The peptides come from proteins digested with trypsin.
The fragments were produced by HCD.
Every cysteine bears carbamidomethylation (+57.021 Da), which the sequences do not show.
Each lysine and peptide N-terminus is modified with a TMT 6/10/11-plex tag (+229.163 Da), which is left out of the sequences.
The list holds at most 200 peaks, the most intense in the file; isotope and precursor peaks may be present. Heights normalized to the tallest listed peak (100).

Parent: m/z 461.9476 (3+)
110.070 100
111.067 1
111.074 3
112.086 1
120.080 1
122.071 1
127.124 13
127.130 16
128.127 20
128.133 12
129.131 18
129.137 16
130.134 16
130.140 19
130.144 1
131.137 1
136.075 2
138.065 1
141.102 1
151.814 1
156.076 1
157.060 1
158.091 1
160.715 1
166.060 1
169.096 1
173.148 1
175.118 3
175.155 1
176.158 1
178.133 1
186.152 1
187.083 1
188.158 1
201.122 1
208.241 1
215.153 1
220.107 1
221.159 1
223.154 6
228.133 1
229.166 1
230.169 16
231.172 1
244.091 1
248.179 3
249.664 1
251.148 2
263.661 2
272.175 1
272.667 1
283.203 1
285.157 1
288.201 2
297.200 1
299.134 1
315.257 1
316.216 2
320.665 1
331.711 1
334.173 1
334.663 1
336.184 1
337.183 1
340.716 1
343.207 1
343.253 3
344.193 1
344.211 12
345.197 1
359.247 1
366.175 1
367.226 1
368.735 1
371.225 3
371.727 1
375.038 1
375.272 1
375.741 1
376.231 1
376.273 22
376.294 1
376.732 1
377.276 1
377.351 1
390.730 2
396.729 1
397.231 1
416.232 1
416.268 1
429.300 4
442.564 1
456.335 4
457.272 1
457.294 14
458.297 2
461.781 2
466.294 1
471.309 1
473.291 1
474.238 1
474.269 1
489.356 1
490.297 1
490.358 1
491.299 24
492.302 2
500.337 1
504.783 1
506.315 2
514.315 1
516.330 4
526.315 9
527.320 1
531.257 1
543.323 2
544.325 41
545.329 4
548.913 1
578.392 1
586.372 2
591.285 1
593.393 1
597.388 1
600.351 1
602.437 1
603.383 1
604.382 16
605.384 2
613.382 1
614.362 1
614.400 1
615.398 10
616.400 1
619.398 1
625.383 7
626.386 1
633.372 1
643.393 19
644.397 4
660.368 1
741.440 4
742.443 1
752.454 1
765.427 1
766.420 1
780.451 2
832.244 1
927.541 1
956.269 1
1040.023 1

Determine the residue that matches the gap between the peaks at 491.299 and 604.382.
Gap 113.083: leucine or isoleucine (L/I), residue mass 113.084.

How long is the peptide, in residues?
Number of residues: 8.

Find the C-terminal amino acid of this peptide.
K, that is, lysine.

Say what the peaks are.
110.070 [H immonium], 544.325 [b3], 491.299 [y2], 376.273 [y1], 128.127 [tag reporter], 643.393 [b4], 130.140 [tag reporter], 129.131 [tag reporter], 604.382 [y3], 130.134 [tag reporter], 230.169 [cleaved tag], 127.130 [tag reporter], 129.137 [tag reporter], 457.294 [b2], 127.124 [tag reporter], 128.133 [tag reporter], 344.211 [b1], 615.398 [a4], 526.315 [b3-18], 625.383 [b4-18], 223.154 [internal HI-28], 429.300 [a2], 545.329 [b3 isotope], 741.440 [y4], 516.330 [a3], 644.397 [b4 isotope], 111.074 [H immonium isotope], 371.225 [y4(2+)], 251.148 [internal HI], 586.372 [y3-18], 605.384 [y3 isotope], 316.216 [a1], 780.451 [b5], 390.730 [b5(2+)], 492.302 [y2 isotope], 458.297 [b2 isotope], 377.276 [y1 isotope], 616.400 [a4 isotope], 504.783 [b7(2+)], 231.172 [cleaved tag isotope], 131.137 [tag reporter], 752.454 [a5], 366.175 [internal HID], 626.386 [b4-18 isotope], 371.727 [y4(2+) isotope], 130.144 [tag reporter], 742.443 [y4 isotope], 473.291 [y2-18], 359.247 [y1-17], 201.122 [internal LS], 527.320 [b3-18 isotope], 474.269 [y2-17], 927.541 [y6]

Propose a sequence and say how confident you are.
- NLSVHIDK (confidence 99%)

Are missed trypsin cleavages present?
There are none.

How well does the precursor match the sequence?
Expected m/z 461.9502; deviation -5.6 ppm.

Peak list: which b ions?
b1, b2, b3, b4, b5 and b7.